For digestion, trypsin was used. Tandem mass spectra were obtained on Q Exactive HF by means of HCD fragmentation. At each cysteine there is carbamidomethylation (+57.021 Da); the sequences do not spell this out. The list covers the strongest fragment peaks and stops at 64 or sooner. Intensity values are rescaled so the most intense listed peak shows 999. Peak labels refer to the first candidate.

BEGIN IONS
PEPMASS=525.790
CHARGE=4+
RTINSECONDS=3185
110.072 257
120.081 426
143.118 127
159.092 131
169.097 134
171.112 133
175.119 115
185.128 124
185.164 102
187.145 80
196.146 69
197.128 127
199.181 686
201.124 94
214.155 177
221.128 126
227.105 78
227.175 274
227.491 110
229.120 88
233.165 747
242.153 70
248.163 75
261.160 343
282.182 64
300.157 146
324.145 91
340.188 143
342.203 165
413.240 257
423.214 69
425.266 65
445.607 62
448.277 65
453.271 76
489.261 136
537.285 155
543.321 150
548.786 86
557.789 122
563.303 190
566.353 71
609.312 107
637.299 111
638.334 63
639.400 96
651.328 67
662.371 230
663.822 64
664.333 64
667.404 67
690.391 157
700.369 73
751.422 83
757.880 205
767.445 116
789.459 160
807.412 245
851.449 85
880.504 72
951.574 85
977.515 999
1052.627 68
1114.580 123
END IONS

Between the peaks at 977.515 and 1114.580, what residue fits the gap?
The peaks are 137.065 apart, matching histidine (H) with residue mass 137.059.

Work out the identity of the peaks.
- imm(H), 110.072
- imm(F), 120.081
- imm(W), 159.092
- y1+, 175.119
- a2+, 199.181
- b2+, 227.175
- internal-IF-CO, 233.165
- internal-IF, 261.160
- internal-WH, 324.145
- y3-NH3+, 423.214
- y8++, 489.261
- y4+, 537.285
- y9-H2O++, 548.786
- y9++, 557.789
- y5+, 638.334
- y11++, 700.369
- y6+, 751.422
- y12++, 757.880
- y13++, 807.412
- y8+, 977.515
- y9+, 1114.580

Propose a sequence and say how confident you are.
LIFIVDVWHPELTPHQR
Confidence: near certain, 99%
Likely interfering peptide: IPELLASGMVDSLTK, charge 3, m/z 525.29; its peaks: b3+ 340.188, y4+ 448.277, b4+ 453.271, y5+ 563.303, b5+ 566.353, y6+ 662.371